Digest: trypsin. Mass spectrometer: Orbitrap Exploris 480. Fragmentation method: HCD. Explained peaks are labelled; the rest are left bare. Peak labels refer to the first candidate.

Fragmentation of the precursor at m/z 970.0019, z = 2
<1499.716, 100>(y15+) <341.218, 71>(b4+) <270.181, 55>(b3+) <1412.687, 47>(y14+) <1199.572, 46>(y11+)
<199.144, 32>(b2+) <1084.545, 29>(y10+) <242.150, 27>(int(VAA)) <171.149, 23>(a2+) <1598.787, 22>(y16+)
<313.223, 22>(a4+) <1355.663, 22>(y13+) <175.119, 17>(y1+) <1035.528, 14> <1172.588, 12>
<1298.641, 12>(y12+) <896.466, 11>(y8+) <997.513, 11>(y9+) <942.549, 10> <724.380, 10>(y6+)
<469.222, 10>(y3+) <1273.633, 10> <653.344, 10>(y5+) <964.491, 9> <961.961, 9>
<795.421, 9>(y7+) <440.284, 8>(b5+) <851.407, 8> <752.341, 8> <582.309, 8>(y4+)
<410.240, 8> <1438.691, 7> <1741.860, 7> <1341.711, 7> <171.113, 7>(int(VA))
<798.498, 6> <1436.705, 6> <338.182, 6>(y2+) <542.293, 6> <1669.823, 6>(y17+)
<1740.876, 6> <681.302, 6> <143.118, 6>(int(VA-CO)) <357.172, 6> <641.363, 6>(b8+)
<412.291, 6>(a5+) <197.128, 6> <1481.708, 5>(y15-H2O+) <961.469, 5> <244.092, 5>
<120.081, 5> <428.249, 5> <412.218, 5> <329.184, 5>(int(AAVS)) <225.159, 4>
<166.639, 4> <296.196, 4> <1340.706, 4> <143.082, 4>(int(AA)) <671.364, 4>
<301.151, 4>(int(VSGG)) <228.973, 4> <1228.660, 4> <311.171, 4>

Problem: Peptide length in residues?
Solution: Number of residues: 20.

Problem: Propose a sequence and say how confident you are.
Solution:
1. VVAAVSGGVDSTTAAALMYR (99%)

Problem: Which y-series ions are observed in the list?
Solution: y1, y2, y3, y4, y5, y6, y7, y8, y9, y10, y11, y12, y13, y14, y15, y16 and y17.

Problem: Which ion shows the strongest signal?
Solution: The ion y15+ accounts for m/z 1499.716: the last 15 residues (SGGVDSTTAAALMYR), charge 1+.

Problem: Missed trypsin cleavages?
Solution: No missed cleavages.

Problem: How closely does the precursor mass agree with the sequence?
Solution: Calculated m/z: 970.0013; error: +0.6 ppm.